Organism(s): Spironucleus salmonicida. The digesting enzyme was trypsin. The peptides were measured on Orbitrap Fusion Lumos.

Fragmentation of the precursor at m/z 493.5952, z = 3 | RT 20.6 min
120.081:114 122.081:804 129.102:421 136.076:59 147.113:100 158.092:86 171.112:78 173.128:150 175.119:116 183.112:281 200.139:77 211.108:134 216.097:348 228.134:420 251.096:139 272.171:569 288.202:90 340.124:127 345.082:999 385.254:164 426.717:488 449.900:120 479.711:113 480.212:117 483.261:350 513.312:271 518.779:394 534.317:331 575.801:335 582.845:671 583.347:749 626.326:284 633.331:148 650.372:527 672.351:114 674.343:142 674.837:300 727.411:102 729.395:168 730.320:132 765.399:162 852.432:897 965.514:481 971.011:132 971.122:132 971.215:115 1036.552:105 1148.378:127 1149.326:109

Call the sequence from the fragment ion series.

The uncharged mass of the precursor at m/z 493.5952 (3+) is 1477.764 Da.

y ladder, read from the C-terminal end, beginning with water plus a proton (19.018):
y1 175.119: +156.101 = R
y2 272.171: +97.052 = P
y3 385.254: +113.083 = L/I
y4 513.312: +128.058 = Q
y5 650.372: +137.060 = H
y6 765.399: +115.027 = D
y7 852.432: +87.033 = S
y8 965.514: +113.082 = L/I
y9 1036.552: +71.038 = A
Beyond the last y ion, up to the whole peptide (MH+): 442.22 = a gap of unknown composition

These singly charged ions give only part of the sequence: [442.22 Da]ALSDHQLPR. Leu and Ile weigh the same, so both are written L.

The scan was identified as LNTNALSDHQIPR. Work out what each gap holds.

442.22 = LNTN (calculated 442.218)
Calculated mass 1477.764 Da; observed 1477.764 Da.

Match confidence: confident
Fragment ions:
| m/z | ion |
|---|---|
| 158.092 | y1-NH3 |
| 175.119 | y1 |
| 200.139 | a2 |
| 211.108 | b2-NH3 |
| 216.097 | internal NT |
| 228.134 | b2 |
| 272.171 | y2 |
| 340.124 | internal SDH |
| 385.254 | y3 |
| 426.717 | y7^2+ |
| 483.261 | y8^2+ |
| 513.312 | y4 |
| 518.779 | y9^2+ |
| 575.801 | y10^2+ |
| 626.326 | y11^2+ |
| 650.372 | y5 |
| 674.343 | y12-H2O^2+ |
| 674.837 | y12-NH3^2+ |
| 765.399 | y6 |
| 852.432 | y7 |
| 965.514 | y8 |
| 1036.552 | y9 |